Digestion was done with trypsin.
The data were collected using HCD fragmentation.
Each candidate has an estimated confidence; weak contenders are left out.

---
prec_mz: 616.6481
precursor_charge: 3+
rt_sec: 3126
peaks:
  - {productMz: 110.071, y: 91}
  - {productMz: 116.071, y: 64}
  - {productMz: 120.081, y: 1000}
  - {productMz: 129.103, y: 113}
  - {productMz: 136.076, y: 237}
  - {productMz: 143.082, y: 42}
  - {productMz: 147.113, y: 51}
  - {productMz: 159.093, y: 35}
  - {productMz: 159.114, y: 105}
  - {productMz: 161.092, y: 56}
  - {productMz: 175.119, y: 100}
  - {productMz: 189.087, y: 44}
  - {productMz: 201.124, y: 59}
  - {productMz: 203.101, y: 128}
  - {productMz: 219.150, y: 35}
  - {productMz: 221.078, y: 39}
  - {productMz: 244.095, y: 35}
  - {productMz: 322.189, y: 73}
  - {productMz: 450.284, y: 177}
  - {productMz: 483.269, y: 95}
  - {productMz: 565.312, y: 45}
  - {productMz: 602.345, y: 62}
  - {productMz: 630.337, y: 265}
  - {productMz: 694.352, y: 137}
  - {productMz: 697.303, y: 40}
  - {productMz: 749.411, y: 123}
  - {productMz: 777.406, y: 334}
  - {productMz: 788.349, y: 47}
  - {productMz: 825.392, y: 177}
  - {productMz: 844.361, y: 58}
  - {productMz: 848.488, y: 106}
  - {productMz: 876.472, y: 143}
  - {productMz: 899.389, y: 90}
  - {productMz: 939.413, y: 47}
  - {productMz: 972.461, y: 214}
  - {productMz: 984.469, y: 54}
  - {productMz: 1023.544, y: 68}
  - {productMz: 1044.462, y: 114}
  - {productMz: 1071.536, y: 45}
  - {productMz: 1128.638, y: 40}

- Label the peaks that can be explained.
  - imm(F), 120.081
- b7, 777.406
- b6, 630.337
- y7, 972.461
- y6, 825.392
- y3, 450.284
- b8, 876.472
- y5, 694.352
- a7, 749.411
- y1-H2O, 129.103
- b5, 483.269
- b9, 1023.544
- a6, 602.345
- y1, 147.113
- y4, 565.312
- y8, 1071.536

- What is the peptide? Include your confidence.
    RPASAFFVFMEDFRK - almost certain, 99%

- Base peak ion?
  mz=120.081; ion=imm(F); description=the immonium ion of phenylalanine